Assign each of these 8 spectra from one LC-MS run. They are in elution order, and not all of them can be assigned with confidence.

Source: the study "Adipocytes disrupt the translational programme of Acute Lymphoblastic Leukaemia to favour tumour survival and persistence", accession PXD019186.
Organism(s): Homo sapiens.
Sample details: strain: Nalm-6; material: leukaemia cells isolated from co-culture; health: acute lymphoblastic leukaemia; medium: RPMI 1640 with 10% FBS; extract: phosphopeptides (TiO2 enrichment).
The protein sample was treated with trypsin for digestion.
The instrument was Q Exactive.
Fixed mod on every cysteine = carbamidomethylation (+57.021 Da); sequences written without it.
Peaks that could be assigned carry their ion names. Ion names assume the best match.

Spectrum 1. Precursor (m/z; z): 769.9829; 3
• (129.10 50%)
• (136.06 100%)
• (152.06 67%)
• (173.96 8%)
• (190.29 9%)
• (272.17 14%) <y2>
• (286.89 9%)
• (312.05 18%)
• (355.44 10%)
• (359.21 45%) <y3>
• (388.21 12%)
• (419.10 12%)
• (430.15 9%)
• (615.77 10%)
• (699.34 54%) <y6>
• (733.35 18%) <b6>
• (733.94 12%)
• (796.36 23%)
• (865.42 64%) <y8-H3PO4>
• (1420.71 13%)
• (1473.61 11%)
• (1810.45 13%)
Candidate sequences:
1. KTEMDKSPFNS(+79.97)PS(+79.97)PQDSPR	45%
2. KTEMDKS(+79.97)PFNSPS(+79.97)PQDSPR	45%

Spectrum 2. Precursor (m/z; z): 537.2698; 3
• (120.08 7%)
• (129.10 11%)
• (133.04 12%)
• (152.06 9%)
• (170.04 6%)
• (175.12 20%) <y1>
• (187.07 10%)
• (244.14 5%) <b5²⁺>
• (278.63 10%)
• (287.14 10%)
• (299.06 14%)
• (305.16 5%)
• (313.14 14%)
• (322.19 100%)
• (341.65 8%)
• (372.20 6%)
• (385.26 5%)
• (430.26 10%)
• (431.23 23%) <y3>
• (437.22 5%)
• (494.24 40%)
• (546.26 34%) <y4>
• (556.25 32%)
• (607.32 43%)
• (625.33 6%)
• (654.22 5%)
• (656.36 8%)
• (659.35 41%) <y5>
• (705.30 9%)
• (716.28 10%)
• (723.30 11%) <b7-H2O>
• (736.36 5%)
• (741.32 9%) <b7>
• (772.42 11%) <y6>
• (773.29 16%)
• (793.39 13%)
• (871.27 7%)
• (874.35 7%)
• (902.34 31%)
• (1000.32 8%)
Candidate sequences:
1. KTSAVSS(+79.97)PLLDQQR	45%
2. KTSAVS(+79.97)SPLLDQQR	30%
3. KT(+79.97)SAVSSPLLDQQR	10%
4. KTS(+79.97)AVSSPLLDQQR	10%

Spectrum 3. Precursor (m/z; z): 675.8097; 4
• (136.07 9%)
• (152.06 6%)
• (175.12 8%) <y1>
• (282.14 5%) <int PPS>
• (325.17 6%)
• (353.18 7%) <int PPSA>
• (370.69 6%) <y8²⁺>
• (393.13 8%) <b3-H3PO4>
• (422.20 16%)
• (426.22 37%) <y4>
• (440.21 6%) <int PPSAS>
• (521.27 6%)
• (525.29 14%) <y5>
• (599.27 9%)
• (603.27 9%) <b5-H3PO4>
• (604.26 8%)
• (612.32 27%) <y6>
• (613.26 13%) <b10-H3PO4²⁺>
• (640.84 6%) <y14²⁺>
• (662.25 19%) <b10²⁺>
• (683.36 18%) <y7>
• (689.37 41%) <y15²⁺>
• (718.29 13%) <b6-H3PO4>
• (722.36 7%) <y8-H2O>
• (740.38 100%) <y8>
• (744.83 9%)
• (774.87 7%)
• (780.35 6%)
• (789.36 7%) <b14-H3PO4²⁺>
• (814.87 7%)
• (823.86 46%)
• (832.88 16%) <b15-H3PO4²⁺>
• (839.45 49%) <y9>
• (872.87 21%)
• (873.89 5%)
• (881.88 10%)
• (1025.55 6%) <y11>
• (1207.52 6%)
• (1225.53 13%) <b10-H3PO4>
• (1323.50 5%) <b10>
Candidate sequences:
1. S(+79.97)RS(+79.97)PLDKDTYPPSASVVGASVGGHR	99%

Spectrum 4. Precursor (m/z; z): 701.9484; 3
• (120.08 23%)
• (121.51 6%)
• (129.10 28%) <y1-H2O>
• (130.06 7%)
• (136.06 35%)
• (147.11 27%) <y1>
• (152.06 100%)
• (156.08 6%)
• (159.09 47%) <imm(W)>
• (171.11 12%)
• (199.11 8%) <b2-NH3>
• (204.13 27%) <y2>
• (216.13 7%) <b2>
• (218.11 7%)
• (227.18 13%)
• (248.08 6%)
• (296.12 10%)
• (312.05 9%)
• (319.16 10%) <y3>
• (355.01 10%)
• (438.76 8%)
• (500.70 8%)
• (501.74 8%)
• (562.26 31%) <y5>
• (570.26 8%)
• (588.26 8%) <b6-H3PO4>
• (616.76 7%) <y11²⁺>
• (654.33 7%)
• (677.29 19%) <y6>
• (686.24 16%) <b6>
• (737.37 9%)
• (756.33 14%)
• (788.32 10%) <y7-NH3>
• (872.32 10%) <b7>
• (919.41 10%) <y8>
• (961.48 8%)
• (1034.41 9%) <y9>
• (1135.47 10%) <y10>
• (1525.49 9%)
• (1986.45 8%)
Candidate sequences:
1. KSS(+79.97)TSDWPTDNQDGWDGK	45%
2. KSSTS(+79.97)DWPTDNQDGWDGK	25%
3. KSST(+79.97)SDWPTDNQDGWDGK	20%

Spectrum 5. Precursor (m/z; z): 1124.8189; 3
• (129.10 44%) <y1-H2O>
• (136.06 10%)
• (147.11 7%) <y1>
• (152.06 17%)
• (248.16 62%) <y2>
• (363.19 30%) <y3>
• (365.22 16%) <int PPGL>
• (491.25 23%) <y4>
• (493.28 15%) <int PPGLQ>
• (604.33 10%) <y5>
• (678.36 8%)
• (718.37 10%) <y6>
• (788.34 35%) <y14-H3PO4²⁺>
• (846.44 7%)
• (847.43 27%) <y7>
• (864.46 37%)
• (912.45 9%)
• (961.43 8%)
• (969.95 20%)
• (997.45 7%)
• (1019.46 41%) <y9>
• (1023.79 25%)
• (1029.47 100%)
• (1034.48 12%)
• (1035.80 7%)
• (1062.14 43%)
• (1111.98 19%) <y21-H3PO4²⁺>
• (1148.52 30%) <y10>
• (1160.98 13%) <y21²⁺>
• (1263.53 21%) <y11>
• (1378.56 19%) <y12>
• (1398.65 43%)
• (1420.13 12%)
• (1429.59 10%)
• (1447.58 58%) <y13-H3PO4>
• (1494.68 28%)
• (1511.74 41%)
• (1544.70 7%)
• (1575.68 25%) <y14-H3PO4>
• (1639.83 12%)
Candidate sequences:
1. GMPPGLQGQSVSSGSSEIKS(+79.97)DDEGDENLQDTK	85%

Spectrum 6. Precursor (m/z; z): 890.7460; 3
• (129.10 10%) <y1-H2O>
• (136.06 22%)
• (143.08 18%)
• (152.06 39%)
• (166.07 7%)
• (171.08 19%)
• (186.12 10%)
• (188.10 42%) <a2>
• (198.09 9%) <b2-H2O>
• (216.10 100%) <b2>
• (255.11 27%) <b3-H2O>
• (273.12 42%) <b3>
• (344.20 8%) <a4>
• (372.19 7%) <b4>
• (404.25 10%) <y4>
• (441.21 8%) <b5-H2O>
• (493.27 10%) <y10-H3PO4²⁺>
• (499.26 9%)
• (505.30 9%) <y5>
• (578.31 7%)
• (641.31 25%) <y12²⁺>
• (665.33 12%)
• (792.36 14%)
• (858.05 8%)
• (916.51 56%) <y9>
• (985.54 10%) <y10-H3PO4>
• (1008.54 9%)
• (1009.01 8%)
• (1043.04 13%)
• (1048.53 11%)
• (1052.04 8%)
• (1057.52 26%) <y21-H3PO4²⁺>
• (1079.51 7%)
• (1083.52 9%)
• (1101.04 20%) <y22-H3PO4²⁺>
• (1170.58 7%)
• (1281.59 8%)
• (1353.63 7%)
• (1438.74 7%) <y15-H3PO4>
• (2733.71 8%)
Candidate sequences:
1. NTGVSPASRPS(+79.97)PGTPTS(+79.97)PSNLTSGLK	70%
2. NTGVSPAS(+79.97)RPSPGTPTS(+79.97)PSNLTSGLK	15%
3. NTGVSPASRPSPGT(+79.97)PTS(+79.97)PSNLTSGLK	5%

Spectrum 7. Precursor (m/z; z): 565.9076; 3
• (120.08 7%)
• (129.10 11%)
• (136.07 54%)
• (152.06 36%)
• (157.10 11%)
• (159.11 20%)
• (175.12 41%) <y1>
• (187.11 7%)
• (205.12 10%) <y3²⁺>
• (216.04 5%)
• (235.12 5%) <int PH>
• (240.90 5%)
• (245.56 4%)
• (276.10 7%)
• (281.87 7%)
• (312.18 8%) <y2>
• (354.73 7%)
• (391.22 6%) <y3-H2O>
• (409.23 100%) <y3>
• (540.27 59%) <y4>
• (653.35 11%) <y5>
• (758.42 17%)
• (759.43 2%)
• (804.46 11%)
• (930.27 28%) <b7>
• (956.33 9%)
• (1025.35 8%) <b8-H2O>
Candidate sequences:
1. S(+79.97)PEDEYELLMPHR	80%
2. SPEDEY(+79.97)ELLMPHR	20%

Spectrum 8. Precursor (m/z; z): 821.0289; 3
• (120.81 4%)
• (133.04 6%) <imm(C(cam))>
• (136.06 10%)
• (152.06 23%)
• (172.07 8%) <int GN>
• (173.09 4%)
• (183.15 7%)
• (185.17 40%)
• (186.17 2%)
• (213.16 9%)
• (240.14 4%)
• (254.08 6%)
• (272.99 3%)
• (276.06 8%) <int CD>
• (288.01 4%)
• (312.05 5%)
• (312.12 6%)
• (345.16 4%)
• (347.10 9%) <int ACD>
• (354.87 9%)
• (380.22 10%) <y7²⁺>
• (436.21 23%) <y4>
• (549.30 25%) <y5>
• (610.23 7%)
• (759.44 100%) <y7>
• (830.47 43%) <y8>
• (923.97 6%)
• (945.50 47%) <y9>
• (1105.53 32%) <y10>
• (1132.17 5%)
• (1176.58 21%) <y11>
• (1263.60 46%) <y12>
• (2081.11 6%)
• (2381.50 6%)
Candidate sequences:
1. DS(+79.97)SLTCLAGNVSACDAPILSSSR	35%
2. DSS(+79.97)LTCLAGNVSACDAPILSSSR	35%
3. DSSLT(+79.97)CLAGNVSACDAPILSSSR	20%